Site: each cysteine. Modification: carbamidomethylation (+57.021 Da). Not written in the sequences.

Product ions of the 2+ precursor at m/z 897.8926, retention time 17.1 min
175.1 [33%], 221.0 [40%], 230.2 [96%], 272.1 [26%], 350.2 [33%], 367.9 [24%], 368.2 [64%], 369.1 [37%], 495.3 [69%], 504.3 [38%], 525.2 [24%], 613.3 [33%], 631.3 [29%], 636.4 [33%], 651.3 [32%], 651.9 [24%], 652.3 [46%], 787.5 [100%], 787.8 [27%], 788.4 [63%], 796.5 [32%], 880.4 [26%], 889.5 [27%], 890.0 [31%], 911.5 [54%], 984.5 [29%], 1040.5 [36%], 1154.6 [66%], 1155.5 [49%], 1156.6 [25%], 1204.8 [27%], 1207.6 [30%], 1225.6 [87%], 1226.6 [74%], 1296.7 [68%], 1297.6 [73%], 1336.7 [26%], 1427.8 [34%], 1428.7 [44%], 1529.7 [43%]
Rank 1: GYFMAANEDDYNTKR
Posterior probability: 0.99
Close rivals: nothing close
Precursor error: +1.5 ppm; Explained intensity: 43%; Backbone bonds with an ion: 9 of 14; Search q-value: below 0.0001; Source protein: 5-formaminoimidazole-4-carboxamide-1-(beta)-D-ribofuranosyl 5'-monophosphate synthetase (purP, A9A1D3); Location: 147-161; Observed mass: 1793.771 Da; Residues the ladder does not order: G1-Y2, D10-K14
Fragment ions:
175.1	y1
221.0	b2
350.2	b3-H2O
368.2	b3
613.3	y10++ or a6
787.8	y13++
796.5	y6
911.5	y7
1040.5	y8
1154.6	y9
1155.5	y9 isotope
1207.6	y10-H2O
1225.6	y10
1226.6	y10 isotope
1296.7	y11
1427.8	y12

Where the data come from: The sample was sourced from Nitrosopumilus maritimus SCM1. The study asks how growth temperature and iron availability interact to shape iron requirements and iron use efficiency in the marine ammonia-oxidizing archaeon Nitrosopumilus maritimus SCM1. Cultures were grown at 23, 27 and 32 °C under low-iron (250 nM) and high-iron (1.25 µM) conditions, and whole-cell proteomes were compared. Conditions of this sample: strain: SCM1; material: whole cells; medium: trace metal clean medium with 1 mM ammonia. Proteins were digested with trypsin. These spectra were measured on Orbitrap Fusion. Fragment masses are of low resolution, good to about 0.5 m/z.